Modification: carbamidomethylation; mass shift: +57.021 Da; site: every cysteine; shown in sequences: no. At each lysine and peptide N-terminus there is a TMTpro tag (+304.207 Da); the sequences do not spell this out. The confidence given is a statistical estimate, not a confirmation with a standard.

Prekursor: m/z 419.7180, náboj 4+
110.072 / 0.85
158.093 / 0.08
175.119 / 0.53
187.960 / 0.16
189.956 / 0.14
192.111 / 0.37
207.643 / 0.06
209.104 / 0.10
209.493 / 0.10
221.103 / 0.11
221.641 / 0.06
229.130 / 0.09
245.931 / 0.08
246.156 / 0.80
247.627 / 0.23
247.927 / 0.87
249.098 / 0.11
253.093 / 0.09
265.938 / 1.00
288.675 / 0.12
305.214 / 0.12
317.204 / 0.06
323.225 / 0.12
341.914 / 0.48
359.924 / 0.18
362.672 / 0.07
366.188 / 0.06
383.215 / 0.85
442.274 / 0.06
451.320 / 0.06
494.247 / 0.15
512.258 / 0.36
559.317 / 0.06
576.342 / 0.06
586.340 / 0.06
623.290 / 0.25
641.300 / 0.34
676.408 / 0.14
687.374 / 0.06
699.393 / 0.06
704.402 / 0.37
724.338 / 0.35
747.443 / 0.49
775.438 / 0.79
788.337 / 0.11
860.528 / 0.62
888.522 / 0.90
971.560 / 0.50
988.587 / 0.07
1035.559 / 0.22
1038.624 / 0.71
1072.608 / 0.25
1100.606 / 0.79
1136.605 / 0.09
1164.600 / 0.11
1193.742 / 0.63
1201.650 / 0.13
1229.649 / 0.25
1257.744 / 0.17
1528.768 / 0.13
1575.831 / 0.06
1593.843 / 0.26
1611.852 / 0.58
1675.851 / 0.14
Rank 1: RDQALM[Oxidation]EEHAR (prob. 0.99)
Calculated monoisotopic mass: 1674.8432 Da | Share of listed intensity explained: 62% | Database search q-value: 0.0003 | Source protein: Alpha-actinin-1 isoform X4 (ACTN1, A0A9F2QB36) | Protein's organism: Python bivittatus | Precursor neutral mass: 1674.843 Da
Peak annotations: 175.119 = y1, 246.156 = y2, 383.215 = y3, 192.111 = y3++, 512.258 = y4, 641.300 = y5, 788.337 = y6, 576.342 = b2, 288.675 = b2++, 704.402 = b3, 775.438 = b4, 888.522 = b5, 1035.559 = b6, 1164.600 = b7, 158.093 = y1-NH3, 229.130 = y2-NH3, 366.188 = y3-NH3, 494.247 = y4-H2O, 247.627 = y4-H2O++, 623.290 = y5-H2O, 724.338 = y6-CH4SO, 559.317 = b2-NH3, 687.374 = b3-NH3, 971.560 = b6-CH4SO, 1100.606 = b7-CH4SO, 1229.649 = b8-CH4SO, 676.408 = a3, 747.443 = a4, 860.528 = a5, 1136.605 = a7, 1675.851 = precursor, 209.104 = internal HA, 110.072 = immonium H, 305.214 = cleaved tag

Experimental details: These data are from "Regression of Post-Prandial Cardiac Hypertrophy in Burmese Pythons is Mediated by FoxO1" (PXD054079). The sample material stems from Python bivittatus. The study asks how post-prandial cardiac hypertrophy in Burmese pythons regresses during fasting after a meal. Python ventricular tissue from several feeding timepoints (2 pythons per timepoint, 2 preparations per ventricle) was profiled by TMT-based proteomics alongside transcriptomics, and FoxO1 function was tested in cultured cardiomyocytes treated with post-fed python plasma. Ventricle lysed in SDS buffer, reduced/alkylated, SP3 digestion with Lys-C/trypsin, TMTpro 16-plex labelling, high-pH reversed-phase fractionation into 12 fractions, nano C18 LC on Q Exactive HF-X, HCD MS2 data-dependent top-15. The sample: material: heart ventricle tissue; mixed: pooled feeding timepoints (TMT multiplex). Protease for the digest: trypsin. What were the spectra measured on? Q Exactive HF-X. Charge deconvolution was applied to those fragments whose charge was readable.